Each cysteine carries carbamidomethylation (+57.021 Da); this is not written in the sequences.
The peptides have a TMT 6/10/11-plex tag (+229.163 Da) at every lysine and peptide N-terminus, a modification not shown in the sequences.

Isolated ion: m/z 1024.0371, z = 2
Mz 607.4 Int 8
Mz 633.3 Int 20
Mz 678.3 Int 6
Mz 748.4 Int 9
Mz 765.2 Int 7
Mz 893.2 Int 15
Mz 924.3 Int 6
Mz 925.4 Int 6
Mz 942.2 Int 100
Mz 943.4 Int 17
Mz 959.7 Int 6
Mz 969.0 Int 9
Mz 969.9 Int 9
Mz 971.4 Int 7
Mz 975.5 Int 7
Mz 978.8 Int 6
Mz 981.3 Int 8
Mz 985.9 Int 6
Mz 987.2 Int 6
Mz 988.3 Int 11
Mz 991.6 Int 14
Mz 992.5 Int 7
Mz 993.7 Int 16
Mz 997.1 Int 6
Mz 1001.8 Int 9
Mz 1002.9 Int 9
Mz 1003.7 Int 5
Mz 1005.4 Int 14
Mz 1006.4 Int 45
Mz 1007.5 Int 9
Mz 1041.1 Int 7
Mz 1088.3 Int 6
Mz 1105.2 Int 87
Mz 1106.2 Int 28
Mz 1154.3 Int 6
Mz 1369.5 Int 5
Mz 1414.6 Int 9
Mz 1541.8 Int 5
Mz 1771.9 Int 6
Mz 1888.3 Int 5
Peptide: YLTASQLVPPDNQDTR
Posterior probability: 99%
Intensity explained: 70%
Residues the ladder does not order: Y1-L2, T3-A4, P9-D11, N12-D14, T15-R16
Marked peaks: 633.3 [y5] | 678.3 [b4] | 765.2 [b5] | 893.2 [b6] | 924.3 [y8-H2O] | 942.2 [y8] | 943.4 [y8 isotope] | 988.3 [b7-H2O] | 1006.4 [b7] | 1007.5 [b7 isotope] | 1041.1 [y9] | 1088.3 [b8-NH3] | 1105.2 [b8] | 1106.2 [b8 isotope] | 1154.3 [y10] | 1369.5 [y12] | 1414.6 [b11] | 1541.8 [y14] | 1771.9 [b14]

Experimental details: The sample is from Homo sapiens. The digesting enzyme was trypsin. Instrument: Orbitrap Fusion; fragmentation: CID. Expect fragment mass errors of up to 0.5 m/z.